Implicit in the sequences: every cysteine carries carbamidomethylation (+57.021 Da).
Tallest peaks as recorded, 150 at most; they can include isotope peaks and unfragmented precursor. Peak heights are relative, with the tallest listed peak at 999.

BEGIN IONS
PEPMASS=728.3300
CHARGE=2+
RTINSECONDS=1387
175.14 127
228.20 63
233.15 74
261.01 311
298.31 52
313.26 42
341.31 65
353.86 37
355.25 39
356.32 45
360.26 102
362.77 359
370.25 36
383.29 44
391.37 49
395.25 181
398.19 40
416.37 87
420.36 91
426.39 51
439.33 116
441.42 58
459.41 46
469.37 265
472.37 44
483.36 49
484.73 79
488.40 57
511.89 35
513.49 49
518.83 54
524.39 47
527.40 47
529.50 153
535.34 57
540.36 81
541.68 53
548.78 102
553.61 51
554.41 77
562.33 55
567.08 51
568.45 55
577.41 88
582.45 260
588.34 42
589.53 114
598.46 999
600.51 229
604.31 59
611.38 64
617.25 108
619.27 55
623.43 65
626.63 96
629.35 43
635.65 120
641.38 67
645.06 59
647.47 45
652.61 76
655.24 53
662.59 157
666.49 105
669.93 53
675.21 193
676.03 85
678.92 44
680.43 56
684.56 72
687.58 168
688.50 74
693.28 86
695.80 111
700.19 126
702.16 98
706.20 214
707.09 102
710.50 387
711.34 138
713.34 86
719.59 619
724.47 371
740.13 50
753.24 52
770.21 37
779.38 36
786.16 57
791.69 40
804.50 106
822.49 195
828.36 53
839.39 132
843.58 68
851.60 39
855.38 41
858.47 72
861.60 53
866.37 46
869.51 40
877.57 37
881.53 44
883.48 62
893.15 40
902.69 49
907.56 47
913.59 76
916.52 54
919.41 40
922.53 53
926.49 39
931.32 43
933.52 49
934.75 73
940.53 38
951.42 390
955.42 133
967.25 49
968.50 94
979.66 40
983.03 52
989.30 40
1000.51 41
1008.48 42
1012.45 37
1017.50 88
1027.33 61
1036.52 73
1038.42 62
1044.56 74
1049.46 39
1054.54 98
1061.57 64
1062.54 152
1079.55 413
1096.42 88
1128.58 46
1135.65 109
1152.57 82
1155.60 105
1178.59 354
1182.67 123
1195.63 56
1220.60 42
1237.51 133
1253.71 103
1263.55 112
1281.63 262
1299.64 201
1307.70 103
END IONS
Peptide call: MEVQEDERYTR (99%)
PTMs: none | Theoretical neutral mass: 1454.6460 Da | Observed mass: 1454.645 Da | Residues the ladder does not order: M1-E2, E7-R8, Y9-T10
Matched peaks: y1 +R (175.14); y3 +YT (439.33); y5 +ER (724.47); y5^2 (362.77); y6 +D (839.39); y6^2 (420.36); y7 +E (968.50); y8 +Q (1096.42); y8^2 (548.78); y9 +V (1195.63); y9^2 (598.46); b2 +ME (261.01); b3 +V (360.26); b4 +Q (488.40); b5 +E (617.25); b8 +DER (1017.50); b10 +YT (1281.63); y4-H2O (577.41); y6-NH3 (822.49); y8-NH3 (1079.55); y9-NH3 (1178.59); y10-NH3 (1307.70); b8-NH3 (1000.51); b10-H2O (1263.55); a2 (233.15); p-H2O^2 (719.59)

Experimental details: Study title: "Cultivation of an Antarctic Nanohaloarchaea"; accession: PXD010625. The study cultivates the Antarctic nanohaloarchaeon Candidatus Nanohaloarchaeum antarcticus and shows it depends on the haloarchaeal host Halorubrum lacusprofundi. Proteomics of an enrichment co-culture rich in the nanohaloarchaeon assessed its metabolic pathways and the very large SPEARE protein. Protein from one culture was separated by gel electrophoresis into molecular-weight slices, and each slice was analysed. Experimental condition: run type: fraction series; organism: Candidatus Nanohaloarchaeum antarcticus with Halorubrum lacusprofundi (enrichment co-culture); material: cells (whole cell protein extract); extract: SDS-PAGE gel slice, in-gel trypsin digest; fraction: gel slice 52-95 kDa. Cleaved with trypsin. Instrument of acquisition: Orbitrap Fusion Lumos. The fragment scans are low resolution (about ±0.5 m/z).